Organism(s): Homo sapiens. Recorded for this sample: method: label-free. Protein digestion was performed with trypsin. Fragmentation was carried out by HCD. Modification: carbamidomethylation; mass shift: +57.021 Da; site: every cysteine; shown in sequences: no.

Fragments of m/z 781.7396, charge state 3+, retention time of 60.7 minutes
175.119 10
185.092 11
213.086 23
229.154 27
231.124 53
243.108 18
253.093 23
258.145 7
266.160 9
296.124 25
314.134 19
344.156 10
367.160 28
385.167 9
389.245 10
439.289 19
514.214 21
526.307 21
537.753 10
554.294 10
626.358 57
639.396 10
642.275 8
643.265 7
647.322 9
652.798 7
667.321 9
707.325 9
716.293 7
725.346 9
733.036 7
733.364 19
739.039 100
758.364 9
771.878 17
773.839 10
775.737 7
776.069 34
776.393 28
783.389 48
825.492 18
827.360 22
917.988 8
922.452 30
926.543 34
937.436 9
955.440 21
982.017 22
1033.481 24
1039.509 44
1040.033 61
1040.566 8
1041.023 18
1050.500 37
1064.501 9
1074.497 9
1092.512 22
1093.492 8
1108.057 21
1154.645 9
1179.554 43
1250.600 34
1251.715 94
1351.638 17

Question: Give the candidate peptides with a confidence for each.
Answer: KHDEASSLSHPDLTSVIHLTR (99%)

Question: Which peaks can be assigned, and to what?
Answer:
739.039	y20^3
1251.715	y11
626.358	y11^2
1039.509	y19^2
926.543	y8
776.069	p-NH3^3
982.017	y18^2
1092.512	b10
526.307	y4
955.440	b9
1108.057	y20^2
825.492	y7
175.119	y1
389.245	y3
537.753	b10-H2O^2
639.396	y5
937.436	b9-H2O
1154.645	y10
1074.497	b10-H2O
266.160	b2
652.798	b12^2
775.737	p-H2O^3